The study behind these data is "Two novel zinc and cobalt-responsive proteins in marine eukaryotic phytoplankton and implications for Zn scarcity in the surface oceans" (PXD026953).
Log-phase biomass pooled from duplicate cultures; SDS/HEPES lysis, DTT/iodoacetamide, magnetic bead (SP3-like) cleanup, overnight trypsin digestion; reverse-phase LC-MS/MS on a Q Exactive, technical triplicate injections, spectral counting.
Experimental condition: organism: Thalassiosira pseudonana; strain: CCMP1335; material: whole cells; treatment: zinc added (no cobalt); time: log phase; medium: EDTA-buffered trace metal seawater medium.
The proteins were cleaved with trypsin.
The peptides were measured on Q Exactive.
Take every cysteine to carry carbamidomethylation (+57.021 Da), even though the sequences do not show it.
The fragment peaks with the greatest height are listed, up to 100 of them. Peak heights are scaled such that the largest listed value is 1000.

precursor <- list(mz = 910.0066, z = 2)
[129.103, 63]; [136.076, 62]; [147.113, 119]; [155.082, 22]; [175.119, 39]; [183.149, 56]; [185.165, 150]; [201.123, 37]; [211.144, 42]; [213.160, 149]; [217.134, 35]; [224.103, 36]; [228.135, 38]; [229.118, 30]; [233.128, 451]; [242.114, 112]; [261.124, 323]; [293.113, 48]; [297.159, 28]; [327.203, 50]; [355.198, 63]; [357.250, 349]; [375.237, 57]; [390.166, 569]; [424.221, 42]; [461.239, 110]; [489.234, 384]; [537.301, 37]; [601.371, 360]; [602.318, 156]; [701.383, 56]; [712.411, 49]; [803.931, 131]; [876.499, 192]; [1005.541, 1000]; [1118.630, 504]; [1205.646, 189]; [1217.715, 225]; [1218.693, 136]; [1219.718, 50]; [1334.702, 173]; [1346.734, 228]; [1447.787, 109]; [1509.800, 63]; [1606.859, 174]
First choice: VLPYEVIEFQPFPIK (prob. 0.99)
Elemental formula: C91H135N17O22 | Bonds covered: 10 of 14 | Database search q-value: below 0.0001 | Source protein: Heat shock protein belonging to the HSP70 family (HSP70_1, B8BQL0) | Measured neutral mass: 1817.999 Da | Stretches of unproven order: V1-L2, F9-Q10, P11-F12, P13-I14
Peak assignments:
| m/z | ion |
|---|---|
| 129.103 | y1-H2O |
| 136.076 | immonium Y |
| 147.113 | y1 |
| 183.149 | internal LP-CO |
| 185.165 | a2 |
| 201.123 | internal EV-CO |
| 211.144 | internal LP |
| 213.160 | b2 |
| 229.118 | internal EV |
| 233.128 | internal PY-CO |
| 261.124 | internal PY |
| 293.113 | internal YE |
| 357.250 | y3 |
| 390.166 | internal PYE |
| 489.234 | internal PYEV |
| 601.371 | y5 |
| 602.318 | b5 |
| 701.383 | b6 |
| 712.411 | y6-NH3 |
| 803.931 | y13++ |
| 876.499 | y7 |
| 1005.541 | y8 |
| 1118.630 | y9 |
| 1346.734 | y11 |
| 1509.800 | y12 |
| 1606.859 | y13 |